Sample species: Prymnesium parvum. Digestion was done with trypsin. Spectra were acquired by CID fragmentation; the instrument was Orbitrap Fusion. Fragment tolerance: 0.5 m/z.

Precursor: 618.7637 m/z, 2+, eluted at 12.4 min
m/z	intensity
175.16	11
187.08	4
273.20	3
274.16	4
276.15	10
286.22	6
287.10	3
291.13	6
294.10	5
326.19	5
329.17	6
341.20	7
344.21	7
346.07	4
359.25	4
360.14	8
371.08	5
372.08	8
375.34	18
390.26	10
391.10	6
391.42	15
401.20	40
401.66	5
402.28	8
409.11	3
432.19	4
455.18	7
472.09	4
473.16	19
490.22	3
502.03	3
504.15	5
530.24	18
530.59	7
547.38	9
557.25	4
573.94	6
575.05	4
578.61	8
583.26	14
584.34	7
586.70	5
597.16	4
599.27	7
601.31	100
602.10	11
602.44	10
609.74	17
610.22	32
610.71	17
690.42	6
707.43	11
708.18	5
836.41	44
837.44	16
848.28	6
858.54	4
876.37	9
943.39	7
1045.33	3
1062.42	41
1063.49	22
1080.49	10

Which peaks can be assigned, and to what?
y(1): 175.16
y(5): 547.38
y(5)(2+): 274.16
y(6): 707.43
y(7): 836.41
y(9): 1080.49
b(2): 286.22
b(3): 401.20
b(4): 530.24
b(7): 876.37
b(9): 1062.42
y(2)-NH3: 273.20
y(3)-NH3: 344.21
b(9)-NH3: 1045.33
prec-H2O(2+): 610.22
y(7)+i: 837.44
b(9)+i: 1063.49

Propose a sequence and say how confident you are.
1) REDEC[+57.0215]SVADR 0.99

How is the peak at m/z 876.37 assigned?
For m/z 876.37, the assignment is b(7): the first 7 residues (REDECSV), charge 1+.

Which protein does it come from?
Uncharacterized protein (AB1Y20_009243, A0AB34K409), residues 326 to 335.

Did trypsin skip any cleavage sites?
1, namely after R1.